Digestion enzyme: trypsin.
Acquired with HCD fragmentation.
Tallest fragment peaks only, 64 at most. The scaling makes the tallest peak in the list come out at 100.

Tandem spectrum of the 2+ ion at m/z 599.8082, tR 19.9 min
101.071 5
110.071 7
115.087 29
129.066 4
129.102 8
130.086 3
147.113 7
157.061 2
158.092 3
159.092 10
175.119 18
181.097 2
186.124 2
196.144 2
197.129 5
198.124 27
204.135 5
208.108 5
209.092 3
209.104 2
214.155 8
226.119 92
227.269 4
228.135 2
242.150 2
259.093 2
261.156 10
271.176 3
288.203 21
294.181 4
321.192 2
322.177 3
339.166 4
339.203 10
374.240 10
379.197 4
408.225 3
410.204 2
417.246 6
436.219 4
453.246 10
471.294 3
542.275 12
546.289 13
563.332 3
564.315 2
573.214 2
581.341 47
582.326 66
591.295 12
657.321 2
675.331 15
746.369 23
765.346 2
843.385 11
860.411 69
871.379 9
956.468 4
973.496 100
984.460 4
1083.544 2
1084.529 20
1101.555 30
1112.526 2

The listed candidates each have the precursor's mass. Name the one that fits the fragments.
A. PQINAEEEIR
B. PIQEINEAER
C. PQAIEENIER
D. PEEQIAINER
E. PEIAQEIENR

(A)
Matches among the b and y ions: 12 for A, 4 for B, 5 for C, 2 for D and 2 for E.

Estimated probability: 0.99
Labelled peaks:
y1 175.119
y2 288.203
y3 417.246
y4 546.289
y5 675.331
y6 746.369
y7 860.411
y8 973.496
y9 1101.555
b2 226.119
b3 339.203
b4 453.246
y1-NH3 158.092
y2-NH3 271.176
y5-H2O 657.321
y7-NH3 843.385
y8-NH3 956.468
y9-H2O 1083.544
y9-NH3 1084.529
y9-H2O²⁺ 542.275
b2-H2O 208.108
b2-NH3 209.092
b3-H2O 321.192
b3-NH3 322.177
b4-NH3 436.219
b7-NH3 765.346
a2 198.124
parent-NH3²⁺ 591.295
internal QI-CO 214.155
internal IN 228.135
internal QI 242.150
internal EE 259.093
immonium Q 101.071